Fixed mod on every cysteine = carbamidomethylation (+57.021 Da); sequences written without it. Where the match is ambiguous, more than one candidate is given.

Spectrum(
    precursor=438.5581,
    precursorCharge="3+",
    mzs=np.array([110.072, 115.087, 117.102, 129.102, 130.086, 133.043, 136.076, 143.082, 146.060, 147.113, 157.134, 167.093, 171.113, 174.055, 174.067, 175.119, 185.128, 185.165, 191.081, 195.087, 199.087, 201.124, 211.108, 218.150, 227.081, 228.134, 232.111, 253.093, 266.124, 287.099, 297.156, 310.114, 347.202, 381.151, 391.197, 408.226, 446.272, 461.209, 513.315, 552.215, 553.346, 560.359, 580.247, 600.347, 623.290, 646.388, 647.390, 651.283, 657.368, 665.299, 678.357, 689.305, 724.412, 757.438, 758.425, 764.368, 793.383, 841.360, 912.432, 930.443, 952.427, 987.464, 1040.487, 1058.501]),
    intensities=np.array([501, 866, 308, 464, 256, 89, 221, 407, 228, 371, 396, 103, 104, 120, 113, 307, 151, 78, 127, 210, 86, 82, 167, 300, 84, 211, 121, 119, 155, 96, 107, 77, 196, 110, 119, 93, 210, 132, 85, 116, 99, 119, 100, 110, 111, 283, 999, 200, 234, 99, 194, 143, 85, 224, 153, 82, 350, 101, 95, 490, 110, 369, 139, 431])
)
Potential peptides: {"AAIAGHDGNVW[Trp->Kynurenin]AK": "90%"}
Modified residues: oxidation to kynurenine on W11 | Chemical formula: C57H88N18O18 | Theoretical neutral mass: 1312.6524 Da | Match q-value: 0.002
Explained peaks: 110.072: imm H; 115.087: a2; 129.102: y1-H2O; 130.086: y1-NH3; 143.082: b2; 147.113: y1; 201.124: y2-NH3; 218.150: y2; 266.124: internal AGH; 287.099: internal DGN; 310.114: internal GHD; 381.151: internal AGHD; 391.197: y3-NH3; 408.226: y3; 678.357: y6; 793.383: y7; 912.432: y8-H2O; 930.443: y8; 987.464: y9; 1040.487: y10-H2O; 1058.501: y10

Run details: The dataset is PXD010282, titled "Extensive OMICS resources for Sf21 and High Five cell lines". The study covers Spodoptera frugiperda and Trichoplusia ni. Recorded for this sample: strain: Sf21; material: cells; extract: tryptic peptides, high pH reversed-phase prefractionated; method: MaxQuant Andromeda peak list, HCD FTMS. Peptides were generated by digestion with trypsin. Where isotope peaks gave a fragment's charge, it was converted to its singly charged m/z.